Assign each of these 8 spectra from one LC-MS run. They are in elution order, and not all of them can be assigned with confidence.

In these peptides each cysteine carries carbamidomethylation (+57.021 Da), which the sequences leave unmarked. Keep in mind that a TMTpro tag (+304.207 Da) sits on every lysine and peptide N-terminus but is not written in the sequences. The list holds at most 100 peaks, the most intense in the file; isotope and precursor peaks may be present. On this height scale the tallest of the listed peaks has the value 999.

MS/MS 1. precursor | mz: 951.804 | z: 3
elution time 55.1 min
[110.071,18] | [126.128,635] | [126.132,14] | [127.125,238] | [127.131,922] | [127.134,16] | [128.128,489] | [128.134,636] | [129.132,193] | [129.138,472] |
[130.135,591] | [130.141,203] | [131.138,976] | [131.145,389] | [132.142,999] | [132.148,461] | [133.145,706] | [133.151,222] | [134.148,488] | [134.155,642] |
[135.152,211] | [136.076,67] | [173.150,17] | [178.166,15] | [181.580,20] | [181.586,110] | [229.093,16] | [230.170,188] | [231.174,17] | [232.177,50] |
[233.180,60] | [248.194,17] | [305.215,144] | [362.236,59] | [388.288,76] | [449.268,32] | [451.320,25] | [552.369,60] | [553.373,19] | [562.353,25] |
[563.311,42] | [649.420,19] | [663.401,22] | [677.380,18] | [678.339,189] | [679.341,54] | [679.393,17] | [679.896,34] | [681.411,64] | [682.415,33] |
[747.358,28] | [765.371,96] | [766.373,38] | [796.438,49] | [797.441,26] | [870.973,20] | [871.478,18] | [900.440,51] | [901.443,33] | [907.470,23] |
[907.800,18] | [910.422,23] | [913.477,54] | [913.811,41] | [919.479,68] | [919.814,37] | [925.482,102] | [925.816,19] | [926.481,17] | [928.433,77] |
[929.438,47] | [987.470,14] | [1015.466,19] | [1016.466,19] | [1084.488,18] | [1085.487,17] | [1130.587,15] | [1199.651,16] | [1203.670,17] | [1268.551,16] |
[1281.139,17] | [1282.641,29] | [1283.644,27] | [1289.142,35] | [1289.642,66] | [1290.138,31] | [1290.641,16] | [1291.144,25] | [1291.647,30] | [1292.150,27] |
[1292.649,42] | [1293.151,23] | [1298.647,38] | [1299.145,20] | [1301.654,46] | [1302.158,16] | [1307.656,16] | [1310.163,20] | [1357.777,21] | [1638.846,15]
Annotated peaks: 132.14: reporter, 131.14: reporter, 127.13: reporter, 133.15: reporter, 134.16: reporter, 128.13: reporter, 126.13: reporter, 130.14: reporter, 128.13: reporter, 134.15: reporter, 129.14: reporter, 132.15: reporter, 131.15: reporter, 127.13: reporter, 133.15: reporter, 135.15: reporter, 130.14: reporter, 129.13: reporter, 678.34: b4, 305.22: whole tag, 925.48: y5, 765.37: b5, 928.43: b6, 136.08: Y immonium, 681.41: y3, 552.37: y2, 362.24: b1, 679.34: b4+i, 900.44: a6, 796.44: y4, 929.44: b6+i, 563.31: b3, 766.37: b5+i, 682.42: y3+i, 901.44: a6+i, 449.27: b2, 747.36: b5-H2O, 797.44: y4+i, 910.42: b6-H2O, 907.47: y5-H2O, 663.40: y3-H2O, 1357.78: y6, 1015.47: b7, 553.37: y2+i, 1016.47: b7+i, 1084.49: b8-H3PO4, 677.38: int(KED), 679.39: y6²⁺, 926.48: y5+i, 1085.49: b8-H3PO4+i, 127.13: reporter, 987.47: a7, 126.13: reporter
Leading candidate: GSNDSYSS[+79.9663]NSIKEDEKT [about even, 60%]; GSNDSYSSNS[+79.9663]IKEDEKT [less likely, 35%]

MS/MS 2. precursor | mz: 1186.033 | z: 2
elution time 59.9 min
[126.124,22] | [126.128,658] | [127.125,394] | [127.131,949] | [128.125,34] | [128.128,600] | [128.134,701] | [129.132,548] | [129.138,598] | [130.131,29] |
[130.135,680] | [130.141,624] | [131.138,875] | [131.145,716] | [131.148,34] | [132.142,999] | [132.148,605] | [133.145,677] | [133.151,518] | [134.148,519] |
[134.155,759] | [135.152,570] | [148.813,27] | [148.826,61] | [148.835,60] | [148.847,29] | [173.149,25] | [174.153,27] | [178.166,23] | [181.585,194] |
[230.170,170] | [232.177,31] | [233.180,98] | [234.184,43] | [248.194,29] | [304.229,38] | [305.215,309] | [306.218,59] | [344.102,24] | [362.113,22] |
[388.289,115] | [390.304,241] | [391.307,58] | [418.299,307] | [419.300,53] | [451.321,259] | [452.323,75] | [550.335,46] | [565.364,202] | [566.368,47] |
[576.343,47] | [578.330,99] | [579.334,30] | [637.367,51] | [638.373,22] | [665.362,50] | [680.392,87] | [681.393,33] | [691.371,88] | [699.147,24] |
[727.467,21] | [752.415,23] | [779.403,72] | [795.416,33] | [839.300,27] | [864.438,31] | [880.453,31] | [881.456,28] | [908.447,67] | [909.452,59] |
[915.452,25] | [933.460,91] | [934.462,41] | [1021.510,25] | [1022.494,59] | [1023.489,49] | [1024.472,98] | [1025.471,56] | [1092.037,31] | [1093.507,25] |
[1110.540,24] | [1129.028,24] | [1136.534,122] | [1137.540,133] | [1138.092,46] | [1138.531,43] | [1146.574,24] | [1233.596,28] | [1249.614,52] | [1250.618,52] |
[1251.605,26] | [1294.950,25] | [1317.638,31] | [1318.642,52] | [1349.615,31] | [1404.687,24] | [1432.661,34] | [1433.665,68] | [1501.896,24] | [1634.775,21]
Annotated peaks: 132.14: reporter, 127.13: reporter, 131.14: reporter, 134.16: reporter, 131.15: reporter, 128.13: reporter, 130.14: reporter, 133.15: reporter, 126.13: reporter, 130.14: reporter, 132.15: reporter, 128.13: reporter, 129.14: reporter, 135.15: reporter, 129.13: reporter, 134.15: reporter, 133.15: reporter, 127.13: reporter, 305.22: whole tag, 418.30: b1, 451.32: y1, 390.30: a1, 565.36: y2, 1137.54: b7+i, 1136.53: b7, 578.33: b2, 1024.47: y6-H3PO4, 680.39: y3, 452.32: y1+i, 779.40: b4, 908.45: b5, 1022.49: b6, 909.45: b5+i, 306.22: whole tag+i, 391.31: a1+i, 1025.47: y6-H3PO4+i, 419.30: b1+i, 1250.62: b8+i, 1249.61: b8, 637.37: a3, 665.36: b3, 1023.49: b6+i, 566.37: y2+i, 550.34: a2, 131.15: reporter, 128.13: reporter, 681.39: y3+i, 795.42: y4, 880.45: a5, 864.44: y5-H3PO4, 579.33: b2+i, 130.13: reporter, 881.46: a5+i, 1251.61: y8-H3PO4, 344.10: int(CSN-H2O), 126.12: reporter, 638.37: a3+i, 362.11: int(CSN)
Leading candidate: ICSNENNICS[+79.9663]DDNK [almost certain, 99%]

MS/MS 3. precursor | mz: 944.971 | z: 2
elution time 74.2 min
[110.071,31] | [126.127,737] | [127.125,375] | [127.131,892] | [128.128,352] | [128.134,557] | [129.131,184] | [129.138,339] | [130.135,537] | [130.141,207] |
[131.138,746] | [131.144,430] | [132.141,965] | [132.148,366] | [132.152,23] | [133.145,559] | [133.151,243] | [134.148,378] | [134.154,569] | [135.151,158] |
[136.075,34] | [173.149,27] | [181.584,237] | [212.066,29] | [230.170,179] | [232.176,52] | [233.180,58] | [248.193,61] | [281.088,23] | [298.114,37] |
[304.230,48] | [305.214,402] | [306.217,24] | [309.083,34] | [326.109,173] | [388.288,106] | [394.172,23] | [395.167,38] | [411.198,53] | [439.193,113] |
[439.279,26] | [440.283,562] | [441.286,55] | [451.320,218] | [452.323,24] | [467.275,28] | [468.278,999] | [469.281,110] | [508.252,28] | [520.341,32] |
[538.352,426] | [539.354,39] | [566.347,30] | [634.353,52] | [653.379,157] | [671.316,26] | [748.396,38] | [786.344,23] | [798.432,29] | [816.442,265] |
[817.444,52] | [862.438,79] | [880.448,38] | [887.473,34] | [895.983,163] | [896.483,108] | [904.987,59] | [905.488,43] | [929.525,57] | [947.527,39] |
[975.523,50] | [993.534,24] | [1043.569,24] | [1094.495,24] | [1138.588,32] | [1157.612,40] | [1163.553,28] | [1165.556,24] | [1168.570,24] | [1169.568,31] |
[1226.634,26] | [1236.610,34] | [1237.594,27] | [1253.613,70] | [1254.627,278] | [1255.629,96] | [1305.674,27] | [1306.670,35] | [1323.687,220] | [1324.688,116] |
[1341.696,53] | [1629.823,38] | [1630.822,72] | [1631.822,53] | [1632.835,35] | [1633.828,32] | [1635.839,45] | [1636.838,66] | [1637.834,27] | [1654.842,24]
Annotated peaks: 468.28: b1, 132.14: reporter, 127.13: reporter, 131.14: reporter, 126.13: reporter, 134.15: reporter, 440.28: a1, 133.15: reporter, 128.13: reporter, 130.14: reporter, 131.14: reporter, 538.35: y2, 305.21: whole tag, 134.15: reporter, 127.13: reporter, 132.15: reporter, 128.13: reporter, 129.14: reporter, 816.44: y4, 133.15: reporter, 1323.69: y9-H3PO4, 451.32: y1, 130.14: reporter, 129.13: reporter, 895.98: precursor-H3PO4²⁺, 135.15: reporter, 653.38: y3, 1324.69: y9-H3PO4+i, 469.28: b1+i, 896.48: precursor-H3PO4²⁺+i, 862.44: b5-H3PO4, 1253.61: b8-H3PO4, 929.53: y5, 441.29: a1+i, 634.35: b3-H3PO4, 817.44: y4+i, 975.52: b6-H3PO4, 1157.61: y7, 539.35: y2+i, 748.40: b4-H3PO4, 136.08: Y immonium, 1138.59: b7-H3PO4, 520.34: y2-H2O, 798.43: y4-H2O, 1226.63: y8-H3PO4, 452.32: y1+i, 306.22: whole tag+i, 1043.57: y6, 132.15: reporter
Leading candidate: YPS[+79.9663]NNIYDSK [almost certain, 99%]

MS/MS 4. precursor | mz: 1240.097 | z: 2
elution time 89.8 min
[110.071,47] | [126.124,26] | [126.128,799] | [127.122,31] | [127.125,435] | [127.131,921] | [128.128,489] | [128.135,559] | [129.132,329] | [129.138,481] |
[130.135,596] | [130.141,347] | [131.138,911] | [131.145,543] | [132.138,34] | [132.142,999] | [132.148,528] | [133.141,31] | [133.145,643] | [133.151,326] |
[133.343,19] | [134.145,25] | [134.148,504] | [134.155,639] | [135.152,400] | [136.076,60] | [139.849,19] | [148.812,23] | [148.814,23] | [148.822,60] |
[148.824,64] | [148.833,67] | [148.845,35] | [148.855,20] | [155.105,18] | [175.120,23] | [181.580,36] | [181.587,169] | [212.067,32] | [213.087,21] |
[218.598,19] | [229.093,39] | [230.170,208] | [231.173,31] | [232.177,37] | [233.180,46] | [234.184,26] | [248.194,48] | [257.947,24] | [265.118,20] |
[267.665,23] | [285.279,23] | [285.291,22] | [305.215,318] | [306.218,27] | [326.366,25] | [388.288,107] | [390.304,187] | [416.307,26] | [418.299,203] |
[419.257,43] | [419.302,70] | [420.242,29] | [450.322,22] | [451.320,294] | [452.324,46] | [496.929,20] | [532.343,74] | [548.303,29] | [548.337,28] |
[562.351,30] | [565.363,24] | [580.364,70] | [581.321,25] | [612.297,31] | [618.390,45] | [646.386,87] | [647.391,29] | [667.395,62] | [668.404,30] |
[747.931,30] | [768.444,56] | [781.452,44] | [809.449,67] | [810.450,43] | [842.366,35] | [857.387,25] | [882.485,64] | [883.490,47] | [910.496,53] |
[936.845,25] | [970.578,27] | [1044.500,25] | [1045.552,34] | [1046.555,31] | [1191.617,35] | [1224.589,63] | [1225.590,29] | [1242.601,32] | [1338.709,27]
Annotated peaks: 132.14: reporter, 127.13: reporter, 131.14: reporter, 126.13: reporter, 133.15: reporter, 134.16: reporter, 130.14: reporter, 128.14: reporter, 131.15: reporter, 132.15: reporter, 134.15: reporter, 128.13: reporter, 129.14: reporter, 127.13: reporter, 135.15: reporter, 130.14: reporter, 129.13: reporter, 133.15: reporter, 305.22: whole tag, 451.32: y1, 418.30: b1, 390.30: a1, 646.39: b3, 532.34: b2, 419.30: b1+i, 580.36: y2, 809.45: b4, 882.49: y5, 667.40: y3, 136.08: Y immonium, 768.44: y4, 910.50: b5, 883.49: y5+i, 452.32: y1+i, 618.39: a3, 781.45: a4, 810.45: b4+i, 1045.55: y6, 132.14: reporter, 1046.56: y6+i, 127.12: reporter, 133.14: reporter, 668.40: y3+i, 562.35: y2-H2O, 647.39: b3+i, 306.22: whole tag+i, 126.12: reporter, 134.15: reporter
Leading candidate: INNYTES[+79.9663]DIYNTSEK [almost certain, 98%]

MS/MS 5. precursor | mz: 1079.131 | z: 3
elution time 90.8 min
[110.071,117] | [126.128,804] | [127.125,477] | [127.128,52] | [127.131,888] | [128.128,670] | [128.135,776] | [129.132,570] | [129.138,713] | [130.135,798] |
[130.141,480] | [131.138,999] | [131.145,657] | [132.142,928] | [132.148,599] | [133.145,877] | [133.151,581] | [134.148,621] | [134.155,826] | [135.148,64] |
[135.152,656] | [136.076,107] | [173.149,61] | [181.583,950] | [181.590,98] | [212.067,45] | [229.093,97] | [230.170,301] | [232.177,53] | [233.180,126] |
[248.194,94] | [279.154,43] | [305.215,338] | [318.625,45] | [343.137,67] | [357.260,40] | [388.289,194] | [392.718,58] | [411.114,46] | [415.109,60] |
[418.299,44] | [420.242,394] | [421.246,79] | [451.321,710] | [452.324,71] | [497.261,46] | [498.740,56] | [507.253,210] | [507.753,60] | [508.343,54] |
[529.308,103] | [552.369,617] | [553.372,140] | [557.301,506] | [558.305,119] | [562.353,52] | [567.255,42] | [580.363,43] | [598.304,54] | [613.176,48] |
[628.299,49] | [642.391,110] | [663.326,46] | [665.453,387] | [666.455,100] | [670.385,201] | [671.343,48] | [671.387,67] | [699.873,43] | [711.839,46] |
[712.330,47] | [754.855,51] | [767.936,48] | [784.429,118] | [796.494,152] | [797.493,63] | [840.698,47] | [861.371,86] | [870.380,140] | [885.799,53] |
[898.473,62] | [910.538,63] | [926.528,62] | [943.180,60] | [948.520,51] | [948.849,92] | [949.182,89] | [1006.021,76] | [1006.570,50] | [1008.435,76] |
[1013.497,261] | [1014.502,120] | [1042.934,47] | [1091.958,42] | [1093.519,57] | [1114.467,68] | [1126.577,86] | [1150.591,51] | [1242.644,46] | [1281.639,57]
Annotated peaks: 131.14: reporter, 132.14: reporter, 127.13: reporter, 133.15: reporter, 134.16: reporter, 126.13: reporter, 130.14: reporter, 128.14: reporter, 129.14: reporter, 451.32: y1, 128.13: reporter, 131.15: reporter, 135.15: reporter, 134.15: reporter, 552.37: y2, 132.15: reporter, 133.15: reporter, 129.13: reporter, 557.30: b2, 130.14: reporter, 127.13: reporter, 420.24: b1, 665.45: y3, 305.22: whole tag, 1013.50: b6, 507.25: b6²⁺, 670.39: b3, 796.49: y4, 553.37: y2+i, 1014.50: b6+i, 558.31: b2+i, 784.43: b4, 110.07: H immonium, 642.39: a3, 136.08: Y immonium, 529.31: a2, 666.46: y3+i, 229.09: int(NN), 1126.58: b7, 421.25: b1+i, 452.32: y1+i, 671.39: b3+i, 343.14: int(NNN), 135.15: reporter, 797.49: y4+i, 910.54: y5, 898.47: b5, 507.75: b6²⁺+i, 392.72: b4²⁺, 498.74: b6-NH3²⁺, 598.30: b8-H3PO4²⁺, 127.13: reporter, 1006.57: y6-H2O, 279.15: b2²⁺
Leading candidate: DHINNDLS[+79.9663]EDS[+79.9663]DDYNNNMLTK [about even, 50%]; DHINNDLS[+79.9663]EDSDDY[+79.9663]NNNMLTK [about even, 40%]

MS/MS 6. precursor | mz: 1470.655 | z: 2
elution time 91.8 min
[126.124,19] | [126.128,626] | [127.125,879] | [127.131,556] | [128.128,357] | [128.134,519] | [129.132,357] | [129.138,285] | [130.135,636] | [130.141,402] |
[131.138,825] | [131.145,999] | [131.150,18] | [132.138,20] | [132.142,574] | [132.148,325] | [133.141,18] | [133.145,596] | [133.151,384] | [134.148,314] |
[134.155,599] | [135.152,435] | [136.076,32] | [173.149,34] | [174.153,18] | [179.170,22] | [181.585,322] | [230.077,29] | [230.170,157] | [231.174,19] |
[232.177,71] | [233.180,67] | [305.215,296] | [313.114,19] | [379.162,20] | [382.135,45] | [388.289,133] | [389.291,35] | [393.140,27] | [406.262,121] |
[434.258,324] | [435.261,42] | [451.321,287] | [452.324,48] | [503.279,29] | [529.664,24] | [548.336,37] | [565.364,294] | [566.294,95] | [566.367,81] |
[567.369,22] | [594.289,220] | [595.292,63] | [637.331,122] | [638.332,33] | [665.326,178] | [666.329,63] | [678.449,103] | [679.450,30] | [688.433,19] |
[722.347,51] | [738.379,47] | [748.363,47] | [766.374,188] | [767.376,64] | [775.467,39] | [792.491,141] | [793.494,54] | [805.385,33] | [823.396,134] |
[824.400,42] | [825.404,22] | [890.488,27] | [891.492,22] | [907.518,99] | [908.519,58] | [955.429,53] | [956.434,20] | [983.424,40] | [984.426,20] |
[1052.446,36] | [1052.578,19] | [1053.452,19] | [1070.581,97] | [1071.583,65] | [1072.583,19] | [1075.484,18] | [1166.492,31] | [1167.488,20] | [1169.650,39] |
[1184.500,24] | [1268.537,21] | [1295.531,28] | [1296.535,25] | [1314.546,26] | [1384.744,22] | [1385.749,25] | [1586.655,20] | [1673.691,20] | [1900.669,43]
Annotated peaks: 131.15: reporter, 127.13: reporter, 131.14: reporter, 130.14: reporter, 126.13: reporter, 134.16: reporter, 133.15: reporter, 132.14: reporter, 127.13: reporter, 128.13: reporter, 135.15: reporter, 130.14: reporter, 133.15: reporter, 128.13: reporter, 129.13: reporter, 132.15: reporter, 434.26: b1, 134.15: reporter, 305.22: whole tag, 565.36: y2, 451.32: y1, 129.14: reporter, 594.29: b2, 766.37: b4, 665.33: b3, 792.49: y4, 823.40: b5, 637.33: a3, 406.26: a1, 678.45: y3, 907.52: y5, 1070.58: y6, 566.29: a2, 566.37: y2+i, 1071.58: y6+i, 767.38: b4+i, 595.29: b2+i, 666.33: b3+i, 908.52: y5+i, 793.49: y4+i, 955.43: a6, 452.32: y1+i, 738.38: a4, 748.36: b4-H2O, 435.26: b1+i, 824.40: b5+i, 983.42: b6, 1169.65: y7, 775.47: y4-NH3, 548.34: y2-NH3, 1052.45: b7-H3PO4, 638.33: a3+i, 805.39: b5-H2O, 136.08: Y immonium, 1166.49: b8-H3PO4, 679.45: y3+i, 230.08: int(DN), 1295.53: b9-H3PO4, 393.14: int(YDN), 890.49: y5-NH3, 1385.75: y9+i, 1296.54: b9-H3PO4+i, 567.37: y2+2i, 825.40: b5+2i, 1384.74: y9, 891.49: y5-NH3+i, 1167.49: b8-H3PO4+i, 1673.69: b12-H3PO4, 984.43: b6+i, 132.14: reporter, 956.43: a6+i, 379.16: int(YTN), 126.12: reporter, 1053.45: b7-H3PO4+i, 1052.58: y6-H2O, 1072.58: y6+2i, 131.15: reporter, 133.14: reporter
Leading candidate: ECATGCS[+79.9663]NEYTNVYDNLNK [highly likely, 90%]; ECATGCSNEYT[+79.9663]NVYDNLNK [less likely, 5%]

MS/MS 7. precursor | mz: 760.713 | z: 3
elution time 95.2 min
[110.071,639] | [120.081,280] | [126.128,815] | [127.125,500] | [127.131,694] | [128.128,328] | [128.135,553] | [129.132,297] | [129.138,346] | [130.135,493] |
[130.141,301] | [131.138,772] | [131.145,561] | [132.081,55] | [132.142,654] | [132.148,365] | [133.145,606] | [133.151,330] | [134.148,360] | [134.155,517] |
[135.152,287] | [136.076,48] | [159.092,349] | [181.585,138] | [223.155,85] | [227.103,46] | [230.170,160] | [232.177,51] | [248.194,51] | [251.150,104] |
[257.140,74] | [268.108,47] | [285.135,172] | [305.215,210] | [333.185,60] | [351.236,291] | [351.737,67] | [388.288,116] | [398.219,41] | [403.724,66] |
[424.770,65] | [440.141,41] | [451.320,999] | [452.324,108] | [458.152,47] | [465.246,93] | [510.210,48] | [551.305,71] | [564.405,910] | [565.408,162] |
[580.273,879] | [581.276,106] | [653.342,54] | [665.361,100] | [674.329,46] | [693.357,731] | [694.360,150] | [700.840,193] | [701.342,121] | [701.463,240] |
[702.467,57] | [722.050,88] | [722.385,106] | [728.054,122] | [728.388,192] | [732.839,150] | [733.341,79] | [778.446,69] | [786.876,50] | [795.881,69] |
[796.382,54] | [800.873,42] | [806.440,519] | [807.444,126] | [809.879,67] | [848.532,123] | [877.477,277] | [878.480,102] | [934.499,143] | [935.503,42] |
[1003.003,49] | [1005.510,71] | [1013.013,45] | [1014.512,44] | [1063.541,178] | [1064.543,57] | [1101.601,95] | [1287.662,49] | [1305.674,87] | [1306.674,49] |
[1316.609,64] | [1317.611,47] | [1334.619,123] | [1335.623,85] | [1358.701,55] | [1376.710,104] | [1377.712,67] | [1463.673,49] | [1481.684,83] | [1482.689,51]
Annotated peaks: 451.32: y1, 564.41: y2, 580.27: b2, 126.13: reporter, 131.14: reporter, 693.36: b3, 127.13: reporter, 132.14: reporter, 110.07: H immonium, 133.15: reporter, 131.15: reporter, 128.14: reporter, 806.44: b4, 134.16: reporter, 127.13: reporter, 130.14: reporter, 132.15: reporter, 134.15: reporter, 129.14: reporter, 133.15: reporter, 128.13: reporter, 130.14: reporter, 129.13: reporter, 351.24: y3²⁺, 135.15: reporter, 120.08: F immonium, 877.48: b5, 701.46: y3, 305.22: whole tag, 728.39: precursor-H3PO4³⁺+i, 1063.54: b7, 285.14: int(FH), 565.41: y2+i, 694.36: b3+i, 934.50: b6, 807.44: b4+i, 1334.62: b10-H3PO4, 848.53: y4, 728.05: precursor-H3PO4³⁺, 452.32: y1+i, 581.28: b2+i, 251.15: int(HL), 1376.71: y10-H3PO4, 878.48: b5+i, 665.36: a3, 465.25: b1, 1305.67: y9-H3PO4, 223.16: int(HL-CO), 1335.62: b10-H3PO4+i, 1481.68: b11-H3PO4, 257.14: int(FH-CO), 778.45: a4, 1377.71: y10-H3PO4+i, 809.88: b12-H3PO4²⁺, 351.74: y3²⁺+i, 424.77: y4²⁺, 1064.54: b7+i, 702.47: y3+i, 653.34: y9-H3PO4²⁺, 1482.69: b11-H3PO4+i, 1306.67: y9-H3PO4+i, 935.50: b6+i, 398.22: int(FHL)
Leading candidate: CDIIAGESS[+79.9663]DFHLK [about even, 55%]; CDIIAGES[+79.9663]SDFHLK [about even, 45%]

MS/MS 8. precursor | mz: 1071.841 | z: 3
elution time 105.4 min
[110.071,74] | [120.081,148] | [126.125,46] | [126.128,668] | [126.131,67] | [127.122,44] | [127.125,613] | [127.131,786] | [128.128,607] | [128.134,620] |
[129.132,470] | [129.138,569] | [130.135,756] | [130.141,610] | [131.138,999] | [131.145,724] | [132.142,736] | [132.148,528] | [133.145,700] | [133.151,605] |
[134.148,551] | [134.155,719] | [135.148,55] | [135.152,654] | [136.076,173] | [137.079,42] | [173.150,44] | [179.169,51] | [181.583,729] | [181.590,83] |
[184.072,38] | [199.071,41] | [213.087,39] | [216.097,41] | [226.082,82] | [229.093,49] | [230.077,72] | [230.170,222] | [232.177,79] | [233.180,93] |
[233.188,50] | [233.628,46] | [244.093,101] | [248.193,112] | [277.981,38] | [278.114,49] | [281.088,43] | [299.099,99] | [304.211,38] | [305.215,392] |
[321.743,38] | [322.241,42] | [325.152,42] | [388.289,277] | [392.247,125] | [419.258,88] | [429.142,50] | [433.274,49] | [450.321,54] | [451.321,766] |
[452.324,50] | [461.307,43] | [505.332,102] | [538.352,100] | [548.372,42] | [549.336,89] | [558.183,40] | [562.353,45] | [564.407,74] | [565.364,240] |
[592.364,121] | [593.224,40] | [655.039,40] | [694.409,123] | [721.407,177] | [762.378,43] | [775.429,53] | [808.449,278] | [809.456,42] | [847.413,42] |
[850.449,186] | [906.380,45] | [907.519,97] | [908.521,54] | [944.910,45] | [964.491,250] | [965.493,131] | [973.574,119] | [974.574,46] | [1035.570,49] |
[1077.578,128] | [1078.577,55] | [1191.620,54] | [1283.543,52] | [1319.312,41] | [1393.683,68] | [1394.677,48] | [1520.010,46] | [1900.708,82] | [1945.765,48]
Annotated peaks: 131.14: reporter, 127.13: reporter, 451.32: y1, 130.14: reporter, 132.14: reporter, 131.15: reporter, 134.16: reporter, 133.15: reporter, 126.13: reporter, 135.15: reporter, 128.13: reporter, 127.13: reporter, 130.14: reporter, 128.13: reporter, 133.15: reporter, 129.14: reporter, 134.15: reporter, 132.15: reporter, 129.13: reporter, 305.22: whole tag, 808.45: y4, 964.49: b6, 565.36: y2, 850.45: b5, 721.41: b4, 120.08: F immonium, 965.49: b6+i, 1077.58: b7, 392.25: b1, 694.41: y3, 592.36: b3, 505.33: b2, 907.52: y5, 1393.68: y9, 126.13: reporter, 135.15: reporter, 1078.58: b7+i, 908.52: y5+i, 1191.62: b8, 452.32: y1+i, 1035.57: y6, 1394.68: y9+i, 126.13: reporter, 127.12: reporter, 809.46: y4+i
Leading candidate: SLSEENLNDS[+79.9663]LFSNDEQVNENK [more likely than not, 65%]; SLSEENLNDSLFS[+79.9663]NDEQVNENK [less likely, 30%]

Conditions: Sample: Plasmodium falciparum 3D7. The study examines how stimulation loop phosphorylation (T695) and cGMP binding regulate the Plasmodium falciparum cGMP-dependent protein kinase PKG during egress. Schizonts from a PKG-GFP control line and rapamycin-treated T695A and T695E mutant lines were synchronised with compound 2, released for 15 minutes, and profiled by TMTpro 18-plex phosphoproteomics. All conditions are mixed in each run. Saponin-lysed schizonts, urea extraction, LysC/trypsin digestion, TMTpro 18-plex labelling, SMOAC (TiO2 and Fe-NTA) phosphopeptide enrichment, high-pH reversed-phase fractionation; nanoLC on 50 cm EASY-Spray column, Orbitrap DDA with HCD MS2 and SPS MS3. The sample: strain: 3D7; material: schizonts; treatment: compound 2 for 2 h then washout for 15 min; extract: phosphopeptides (SMOAC TiO2 and Fe-NTA), high pH reversed-phase fraction; tmt mix: PKG-GFP control, pkg T695A and pkg T695E lines (rapamycin treated), 3 biological x 2 technical replicates; fraction: 4. The proteins were cleaved with trypsin. Fragmentation was carried out by HCD, with Orbitrap Eclipse as the instrument.